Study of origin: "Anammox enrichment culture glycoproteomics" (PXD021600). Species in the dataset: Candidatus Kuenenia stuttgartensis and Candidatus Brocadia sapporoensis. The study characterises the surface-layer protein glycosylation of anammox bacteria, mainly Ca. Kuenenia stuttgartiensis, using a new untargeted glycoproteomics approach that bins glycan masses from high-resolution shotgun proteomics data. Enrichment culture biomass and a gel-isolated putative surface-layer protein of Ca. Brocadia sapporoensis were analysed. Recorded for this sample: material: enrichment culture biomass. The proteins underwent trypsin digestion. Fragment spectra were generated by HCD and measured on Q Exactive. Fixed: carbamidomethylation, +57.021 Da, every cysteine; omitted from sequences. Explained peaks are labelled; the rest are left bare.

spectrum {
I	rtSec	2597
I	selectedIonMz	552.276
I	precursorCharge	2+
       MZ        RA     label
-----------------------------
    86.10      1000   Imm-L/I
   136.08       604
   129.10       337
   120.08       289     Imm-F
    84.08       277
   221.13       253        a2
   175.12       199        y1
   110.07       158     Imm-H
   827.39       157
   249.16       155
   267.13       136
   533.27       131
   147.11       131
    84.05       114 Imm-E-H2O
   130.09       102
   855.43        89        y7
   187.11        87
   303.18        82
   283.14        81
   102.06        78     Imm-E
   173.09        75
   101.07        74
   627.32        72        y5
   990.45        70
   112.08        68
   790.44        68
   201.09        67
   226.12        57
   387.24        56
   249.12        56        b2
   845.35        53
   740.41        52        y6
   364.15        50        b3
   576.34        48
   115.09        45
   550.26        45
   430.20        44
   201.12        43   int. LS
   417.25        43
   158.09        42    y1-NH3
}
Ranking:
1) TFDLSEVHR, probability 0.90
Mods: none | Formula: C48H74N14O16 | Theoretical neutral mass: 1102.5407 Da | Intensity explained: 45% | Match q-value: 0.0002 | Order not shown by the fragments: T1-F2, S5-H8